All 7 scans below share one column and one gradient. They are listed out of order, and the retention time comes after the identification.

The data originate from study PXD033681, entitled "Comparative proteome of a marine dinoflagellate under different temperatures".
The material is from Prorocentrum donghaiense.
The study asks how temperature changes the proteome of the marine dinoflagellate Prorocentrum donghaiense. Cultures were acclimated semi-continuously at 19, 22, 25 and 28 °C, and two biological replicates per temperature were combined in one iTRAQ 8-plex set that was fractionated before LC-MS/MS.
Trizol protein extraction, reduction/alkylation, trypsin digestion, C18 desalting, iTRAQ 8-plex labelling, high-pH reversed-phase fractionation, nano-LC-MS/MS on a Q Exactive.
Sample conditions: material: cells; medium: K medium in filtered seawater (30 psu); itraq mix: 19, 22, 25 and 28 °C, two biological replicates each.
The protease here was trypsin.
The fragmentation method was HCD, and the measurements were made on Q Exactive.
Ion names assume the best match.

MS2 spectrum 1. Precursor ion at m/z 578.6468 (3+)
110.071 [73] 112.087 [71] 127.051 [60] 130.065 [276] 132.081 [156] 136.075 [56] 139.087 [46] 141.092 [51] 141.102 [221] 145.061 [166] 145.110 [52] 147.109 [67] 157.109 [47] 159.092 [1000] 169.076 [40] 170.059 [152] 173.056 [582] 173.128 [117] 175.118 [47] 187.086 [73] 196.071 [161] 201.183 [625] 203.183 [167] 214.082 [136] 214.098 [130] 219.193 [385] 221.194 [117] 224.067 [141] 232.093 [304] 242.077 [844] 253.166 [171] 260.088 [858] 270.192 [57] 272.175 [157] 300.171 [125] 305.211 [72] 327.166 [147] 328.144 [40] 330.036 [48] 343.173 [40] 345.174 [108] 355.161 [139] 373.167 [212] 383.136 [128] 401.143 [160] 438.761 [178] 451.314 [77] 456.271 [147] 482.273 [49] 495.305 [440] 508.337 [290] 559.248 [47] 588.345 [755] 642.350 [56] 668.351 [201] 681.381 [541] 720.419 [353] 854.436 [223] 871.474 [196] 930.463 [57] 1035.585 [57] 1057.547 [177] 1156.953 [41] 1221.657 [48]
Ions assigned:
imm(R-NH3): 112.087
a2: 145.061
imm(W): 159.092
b2: 173.056
a3: 232.093
b3-H2O: 242.077
b3: 260.088
internal LR: 270.192
internal LW-CO: 272.175
internal LW: 300.171
cleaved tag: 305.211
a4: 345.174
b4-H2O: 355.161
b4: 373.167
y5++: 438.761
y1: 451.314
internal WLR: 456.271
internal LRPD: 482.273
y6++: 495.305
y2: 508.337
b5: 559.248
y7++: 588.345
internal WWLR: 642.350
y8++: 681.381
y4: 720.419
ID: DGSLWWLRPDGK[+304.2054] (99%)
Recorded at 52.3 min

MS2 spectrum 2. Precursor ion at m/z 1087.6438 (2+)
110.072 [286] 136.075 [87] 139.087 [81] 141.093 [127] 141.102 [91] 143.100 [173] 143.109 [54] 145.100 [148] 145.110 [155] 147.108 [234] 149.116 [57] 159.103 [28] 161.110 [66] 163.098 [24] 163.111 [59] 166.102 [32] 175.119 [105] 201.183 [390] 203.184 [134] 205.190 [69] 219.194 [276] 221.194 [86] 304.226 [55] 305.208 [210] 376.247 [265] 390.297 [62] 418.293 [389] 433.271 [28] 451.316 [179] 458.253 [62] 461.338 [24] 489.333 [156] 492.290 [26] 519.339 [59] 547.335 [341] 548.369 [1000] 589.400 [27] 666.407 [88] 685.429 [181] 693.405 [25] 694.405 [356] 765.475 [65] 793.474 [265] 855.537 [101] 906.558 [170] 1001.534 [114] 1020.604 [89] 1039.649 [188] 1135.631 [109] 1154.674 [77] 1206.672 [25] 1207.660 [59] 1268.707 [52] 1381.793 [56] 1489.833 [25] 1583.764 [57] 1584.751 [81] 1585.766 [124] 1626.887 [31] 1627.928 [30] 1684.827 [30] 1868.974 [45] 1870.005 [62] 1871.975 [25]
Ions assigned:
imm(H): 110.072
cleaved tag: 305.208
a1: 390.297
b1: 418.293
y1: 451.316
a2: 519.339
b2: 547.335
y2: 548.369
a3: 666.407
y3: 685.429
b3: 694.405
a4: 765.475
b4: 793.474
y5: 855.537
b5: 906.558
b6: 1020.604
y7: 1039.649
b7: 1135.631
y8: 1154.674
b8: 1206.672
y9: 1268.707
y10: 1381.793
b11: 1489.833
b12: 1626.887
y12: 1627.928
ID: [+304.2054]-LEFVINN[+0.9840]AIGIHPK[+304.2054] (99%)
Recorded at 56.0 min

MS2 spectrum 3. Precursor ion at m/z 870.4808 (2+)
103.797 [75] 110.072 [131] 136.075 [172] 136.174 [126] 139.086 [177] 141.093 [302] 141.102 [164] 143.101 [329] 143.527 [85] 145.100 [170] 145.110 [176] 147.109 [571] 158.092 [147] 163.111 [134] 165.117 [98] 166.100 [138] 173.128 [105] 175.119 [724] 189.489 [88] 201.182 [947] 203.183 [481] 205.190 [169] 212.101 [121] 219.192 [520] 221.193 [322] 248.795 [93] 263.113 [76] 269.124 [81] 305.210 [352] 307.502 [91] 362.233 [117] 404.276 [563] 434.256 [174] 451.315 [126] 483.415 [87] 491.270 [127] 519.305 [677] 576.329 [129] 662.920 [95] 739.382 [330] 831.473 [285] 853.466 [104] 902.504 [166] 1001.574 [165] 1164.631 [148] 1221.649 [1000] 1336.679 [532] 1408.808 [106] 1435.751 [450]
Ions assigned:
imm(Y): 136.075
y1-NH3: 158.092
y1: 175.119
cleaved tag: 305.210
b1: 404.276
b2: 519.305
b3: 576.329
b4: 739.382
y9: 831.473
y10: 902.504
y11: 1001.574
y12: 1164.631
y13: 1221.649
y14: 1336.679
ID: [+304.2054]-VDGYVAGGTAVTVAR (99%)
Recorded at 30.8 min

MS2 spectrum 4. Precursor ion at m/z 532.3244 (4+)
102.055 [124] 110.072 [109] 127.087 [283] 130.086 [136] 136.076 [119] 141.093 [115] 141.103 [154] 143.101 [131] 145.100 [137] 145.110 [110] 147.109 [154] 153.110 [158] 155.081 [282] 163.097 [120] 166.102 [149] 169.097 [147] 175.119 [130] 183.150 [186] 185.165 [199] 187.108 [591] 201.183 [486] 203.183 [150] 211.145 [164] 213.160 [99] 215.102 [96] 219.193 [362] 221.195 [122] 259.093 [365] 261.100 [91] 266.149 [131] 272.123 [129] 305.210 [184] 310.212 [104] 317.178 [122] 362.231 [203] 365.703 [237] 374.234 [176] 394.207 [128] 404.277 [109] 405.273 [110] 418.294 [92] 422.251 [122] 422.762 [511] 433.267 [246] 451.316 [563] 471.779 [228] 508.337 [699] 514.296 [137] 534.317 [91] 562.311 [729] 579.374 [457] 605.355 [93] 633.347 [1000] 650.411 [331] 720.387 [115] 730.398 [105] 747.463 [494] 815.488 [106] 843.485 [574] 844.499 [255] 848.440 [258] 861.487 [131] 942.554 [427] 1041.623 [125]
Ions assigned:
imm(E): 102.055
internal GP-CO: 127.087
internal AP-CO: 141.103
internal GP: 155.081
internal AP: 169.097
internal PL-CO: 183.150
internal LV-CO: 185.165
internal PL: 211.145
internal LV: 213.160
internal PPA: 266.149
internal AEA: 272.123
cleaved tag: 305.210
internal PLV: 310.212
b1: 362.231
y5++: 374.234
internal PPAAG: 394.207
a2: 405.273
y6++: 422.762
b2: 433.267
y1: 451.316
y2: 508.337
a3: 534.317
b3: 562.311
y3: 579.374
a4: 605.355
b4: 633.347
y4: 650.411
b5: 730.398
y5: 747.463
a6: 815.488
b6: 843.485
b7: 942.554
b8: 1041.623
ID: [+304.2054]-GAEAPLVVIAGPPAAGK[+304.2054] (99%)
Recorded at 43.4 min

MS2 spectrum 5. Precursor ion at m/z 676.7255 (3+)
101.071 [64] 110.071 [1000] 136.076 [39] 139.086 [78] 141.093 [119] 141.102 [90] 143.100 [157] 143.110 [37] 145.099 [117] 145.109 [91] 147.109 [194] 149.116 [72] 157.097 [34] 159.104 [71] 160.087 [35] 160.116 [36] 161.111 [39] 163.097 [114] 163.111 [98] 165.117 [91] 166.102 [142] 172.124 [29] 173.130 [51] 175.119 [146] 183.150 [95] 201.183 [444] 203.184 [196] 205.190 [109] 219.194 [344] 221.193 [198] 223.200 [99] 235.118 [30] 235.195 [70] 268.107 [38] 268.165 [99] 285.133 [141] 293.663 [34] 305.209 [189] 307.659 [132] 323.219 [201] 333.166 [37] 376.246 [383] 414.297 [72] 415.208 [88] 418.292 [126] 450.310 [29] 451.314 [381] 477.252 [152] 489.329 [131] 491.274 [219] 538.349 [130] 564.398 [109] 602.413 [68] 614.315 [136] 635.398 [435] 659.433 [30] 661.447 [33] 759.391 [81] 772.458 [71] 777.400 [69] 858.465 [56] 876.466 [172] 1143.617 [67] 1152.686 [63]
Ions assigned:
imm(Q): 101.071
imm(H): 110.071
internal PIG: 268.165
cleaved tag: 305.209
b1: 376.246
y1: 451.314
b2: 491.274
y2: 538.349
y3: 635.398
b5-H2O: 759.391
y4: 772.458
b5: 777.400
b6-H2O: 858.465
b6: 876.466
b9: 1143.617
y8: 1152.686
ID: [+304.2054]-AN[+0.9840]GQTVPIGIHPSK[+304.2054] (99%)
Recorded at 22.5 min

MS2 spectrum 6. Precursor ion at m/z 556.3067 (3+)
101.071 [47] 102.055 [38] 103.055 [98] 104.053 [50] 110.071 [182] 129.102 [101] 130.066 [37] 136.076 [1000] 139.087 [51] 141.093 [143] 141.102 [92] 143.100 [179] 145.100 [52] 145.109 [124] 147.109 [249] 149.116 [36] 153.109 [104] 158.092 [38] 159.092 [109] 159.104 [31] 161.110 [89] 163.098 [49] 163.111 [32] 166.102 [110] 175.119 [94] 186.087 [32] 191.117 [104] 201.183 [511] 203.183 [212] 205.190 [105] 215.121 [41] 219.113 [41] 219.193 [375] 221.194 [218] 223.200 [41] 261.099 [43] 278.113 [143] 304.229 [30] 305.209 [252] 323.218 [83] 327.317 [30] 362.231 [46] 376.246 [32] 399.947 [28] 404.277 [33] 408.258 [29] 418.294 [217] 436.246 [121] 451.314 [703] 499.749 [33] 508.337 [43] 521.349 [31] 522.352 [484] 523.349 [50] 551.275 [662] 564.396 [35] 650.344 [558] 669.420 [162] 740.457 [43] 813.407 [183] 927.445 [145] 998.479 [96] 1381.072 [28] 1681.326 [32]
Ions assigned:
imm(M): 104.053
imm(Y): 136.076
internal NA-CO: 158.092
internal NA: 186.087
internal AF-CO: 191.117
internal AF: 219.113
internal YN: 278.113
cleaved tag: 305.209
a1: 408.258
b1: 436.246
y1: 451.314
y2: 522.352
b2: 551.275
b3: 650.344
y3: 669.420
y4: 740.457
b4: 813.407
b5: 927.445
b6: 998.479
ID: [+304.2054]-MDVYNAFAK[+304.2054] (99%)
Recorded at 44.3 min

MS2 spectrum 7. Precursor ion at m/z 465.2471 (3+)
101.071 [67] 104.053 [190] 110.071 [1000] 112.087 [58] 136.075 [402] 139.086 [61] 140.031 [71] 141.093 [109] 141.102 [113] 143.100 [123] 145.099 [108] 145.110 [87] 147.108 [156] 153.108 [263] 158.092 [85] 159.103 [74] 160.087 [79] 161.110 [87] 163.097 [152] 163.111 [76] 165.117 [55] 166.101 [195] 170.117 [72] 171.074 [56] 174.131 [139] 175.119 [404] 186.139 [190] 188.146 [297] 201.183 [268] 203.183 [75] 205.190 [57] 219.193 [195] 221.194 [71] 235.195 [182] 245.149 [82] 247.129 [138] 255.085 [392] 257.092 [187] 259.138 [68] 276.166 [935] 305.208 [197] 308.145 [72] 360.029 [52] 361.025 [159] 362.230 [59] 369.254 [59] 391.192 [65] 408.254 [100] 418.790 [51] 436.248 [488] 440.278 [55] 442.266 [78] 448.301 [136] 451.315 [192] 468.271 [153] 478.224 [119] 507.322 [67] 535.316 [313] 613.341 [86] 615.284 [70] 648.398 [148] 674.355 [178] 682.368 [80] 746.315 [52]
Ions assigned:
imm(M): 104.053
imm(H): 110.071
imm(R-NH3): 112.087
y1-NH3: 158.092
y1: 175.119
y2-NH3: 259.138
y2: 276.166
y5++: 308.145
y3: 391.192
a1: 408.254
b1: 436.248
y4: 478.224
a2: 507.322
b2: 535.316
y5: 615.284
b3: 648.398
y6: 746.315
ID: [+304.2054]-MVLMHSN[+0.9840]TR (99%)
Recorded at 19.7 min